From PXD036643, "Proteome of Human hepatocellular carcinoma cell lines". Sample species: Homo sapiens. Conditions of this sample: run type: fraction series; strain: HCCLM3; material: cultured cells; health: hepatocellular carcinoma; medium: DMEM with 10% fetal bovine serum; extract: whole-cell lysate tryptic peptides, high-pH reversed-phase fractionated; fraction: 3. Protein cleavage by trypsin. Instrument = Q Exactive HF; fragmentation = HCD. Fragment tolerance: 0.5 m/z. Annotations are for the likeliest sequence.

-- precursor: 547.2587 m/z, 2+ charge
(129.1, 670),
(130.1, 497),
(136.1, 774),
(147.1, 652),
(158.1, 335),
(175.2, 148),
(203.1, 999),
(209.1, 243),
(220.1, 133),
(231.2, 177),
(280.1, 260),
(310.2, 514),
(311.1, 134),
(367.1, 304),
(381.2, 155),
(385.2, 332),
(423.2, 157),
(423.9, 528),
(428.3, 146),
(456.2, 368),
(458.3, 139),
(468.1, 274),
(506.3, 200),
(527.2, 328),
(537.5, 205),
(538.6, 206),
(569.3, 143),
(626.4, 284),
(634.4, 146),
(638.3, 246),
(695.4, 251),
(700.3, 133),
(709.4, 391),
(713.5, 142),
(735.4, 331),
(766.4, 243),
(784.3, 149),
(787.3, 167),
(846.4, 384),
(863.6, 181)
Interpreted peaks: y1-H2O+ at 129.1 | imm(Y) at 136.1 | y1+ at 147.1 | a2+ at 220.1 | y2+ at 310.2 | b3-H2O+ at 367.1 | y3+ at 381.2 | b3+ at 385.2 | y8++ at 423.9 | a4+ at 428.3 | b4+ at 456.2 | y4+ at 468.1 | b5+ at 527.2 | b6+ at 626.4 | y6+ at 638.3 | y7+ at 709.4 | b7+ at 713.5 | b8-H2O+ at 766.4 | b8+ at 784.3 | y8+ at 846.4
Best match: C[Carbamidomethyl]SHAAVSAYK
Posterior probability: 99%
PTMs: carbamidomethylation on C1
Molecular formula: C46H72N14O15S
Precursor error: +0.6 ppm
Intensity explained: 58%
Cleavages seen: 8 of 9
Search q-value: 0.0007
Observed mass: 1092.503 Da